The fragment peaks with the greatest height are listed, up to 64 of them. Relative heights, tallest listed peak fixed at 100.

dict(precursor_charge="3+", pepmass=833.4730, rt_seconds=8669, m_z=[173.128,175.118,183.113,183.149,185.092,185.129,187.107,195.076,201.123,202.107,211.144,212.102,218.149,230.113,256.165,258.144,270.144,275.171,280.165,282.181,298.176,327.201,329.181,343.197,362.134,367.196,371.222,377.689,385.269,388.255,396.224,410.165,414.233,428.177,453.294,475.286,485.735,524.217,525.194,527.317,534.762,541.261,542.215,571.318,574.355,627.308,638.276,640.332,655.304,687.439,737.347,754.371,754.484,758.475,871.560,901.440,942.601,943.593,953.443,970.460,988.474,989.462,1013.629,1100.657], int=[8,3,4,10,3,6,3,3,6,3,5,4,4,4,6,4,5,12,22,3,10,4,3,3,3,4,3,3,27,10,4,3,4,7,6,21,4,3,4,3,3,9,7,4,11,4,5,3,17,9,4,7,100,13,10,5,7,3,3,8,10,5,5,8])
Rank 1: NPDTNIVFSPLSISAALALVSLGAK
Conf.: 45%
Other possibilities: NPDTNIVFSPLSISAALAIVSLGAK - 45%
These differ only by I and L, which have the same mass.
What each peak is, taking the likeliest candidate: 280.165 = SPL-H2O internal, 475.286 = y5, 655.304 = b6, 758.475 = y8, 275.171 = y3, 574.355 = y6, 388.255 = y4, 298.176 = SPL internal, 988.474 = b9, 183.149 = PL-CO internal, 871.560 = y9, 687.439 = y7, 541.261 = PDTNI internal, 970.460 = b9-H2O, 1100.657 = y12, 754.371 = b7, 428.177 = b4, 942.601 = y10, 542.215 = b5, 201.123 = y2-NH3, 256.165 = AAL internal, 185.129 = AL internal, 211.144 = PL internal, 901.440 = b8, 638.276 = b6-NH3, 1013.629 = y11, 218.149 = y2, 327.201 = NIV internal, 737.347 = b7-NH3, 230.113 = SAA internal, 525.194 = b5-NH3, 258.144 = y3-NH3, 212.102 = b2, 627.308 = a6, 329.181 = TNI internal, 185.092 = SP internal, 410.165 = b4-H2O, 195.076 = b2-NH3, 187.107 = VS internal, 343.197 = ISAA internal, 640.332 = PDTNIV internal

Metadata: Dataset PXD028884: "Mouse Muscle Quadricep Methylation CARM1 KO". The sample was sourced from Mus musculus. Recorded for this sample: material: quadriceps muscle; genotype: CARM1 muscle knockout; extract: monomethyl arginine immunoaffinity enrichment. The protease here was trypsin. MS instrument: Q Exactive HF | fragmentation: HCD.